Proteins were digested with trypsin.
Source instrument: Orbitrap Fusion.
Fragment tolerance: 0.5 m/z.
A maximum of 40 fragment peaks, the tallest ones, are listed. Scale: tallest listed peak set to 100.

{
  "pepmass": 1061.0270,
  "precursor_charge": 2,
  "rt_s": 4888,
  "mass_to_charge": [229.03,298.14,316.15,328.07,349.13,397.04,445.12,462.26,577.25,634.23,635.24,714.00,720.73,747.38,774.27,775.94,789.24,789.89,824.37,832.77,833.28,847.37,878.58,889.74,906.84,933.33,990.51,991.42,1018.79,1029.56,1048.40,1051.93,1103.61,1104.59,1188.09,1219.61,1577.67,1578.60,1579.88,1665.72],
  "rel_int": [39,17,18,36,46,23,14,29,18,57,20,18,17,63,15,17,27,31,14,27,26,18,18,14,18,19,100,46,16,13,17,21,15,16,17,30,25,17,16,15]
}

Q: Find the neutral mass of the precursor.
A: By the relation M = (m/z − 1.00728) × 2, M is 2120.039 Da.

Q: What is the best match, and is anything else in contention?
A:
* VEVESPDDFLGSVIGDLSSR (confidence 0.99)

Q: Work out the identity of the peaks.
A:
229.03 → b2
328.07 → b3
349.13 → y3
445.12 → y4-NH3
462.26 → y4
577.25 → y5
634.23 → y6
635.24 → y6+i
747.38 → y7
789.89 → y15(2+)
832.77 → y16(2+)
933.33 → y9
990.51 → y10
991.42 → y10+i
1051.93 → precursor-H2O(2+)
1103.61 → y11
1577.67 → y15
1578.60 → y15+i

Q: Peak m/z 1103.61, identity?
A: Ion y11 is the peak at m/z 1103.61: the last 11 residues (LGSVIGDLSSR), charge 1+.

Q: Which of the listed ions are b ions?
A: b2 and b3.

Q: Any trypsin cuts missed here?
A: No, none.